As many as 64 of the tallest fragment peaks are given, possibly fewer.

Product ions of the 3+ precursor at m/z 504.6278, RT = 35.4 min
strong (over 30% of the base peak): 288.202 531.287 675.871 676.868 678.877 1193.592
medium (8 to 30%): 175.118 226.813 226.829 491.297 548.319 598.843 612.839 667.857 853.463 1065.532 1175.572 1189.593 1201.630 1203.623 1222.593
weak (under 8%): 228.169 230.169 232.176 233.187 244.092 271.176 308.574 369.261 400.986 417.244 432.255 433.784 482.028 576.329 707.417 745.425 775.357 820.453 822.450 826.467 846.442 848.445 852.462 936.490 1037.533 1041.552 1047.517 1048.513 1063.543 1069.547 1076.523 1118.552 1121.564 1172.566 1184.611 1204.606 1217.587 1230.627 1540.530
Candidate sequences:
* [+304.2071]-K[+304.2071]EDNELR | 99%
Bond coverage: 6 of 6
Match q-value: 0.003
Precursor neutral mass: 1510.862 Da
Residues whose order the peaks leave open: none
Fragment annotation: 175.118 is y1, 288.202 is y2, 417.244 is y3, 531.287 is y4, 775.357 is y6, 369.261 is b1++, 433.784 is b2++, 491.297 is b3++, 548.319 is b4++, 612.839 is b5++, 271.176 is y2-NH3

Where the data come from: Enzyme used for proteolysis: trypsin. The peptides were measured on Orbitrap Fusion Lumos.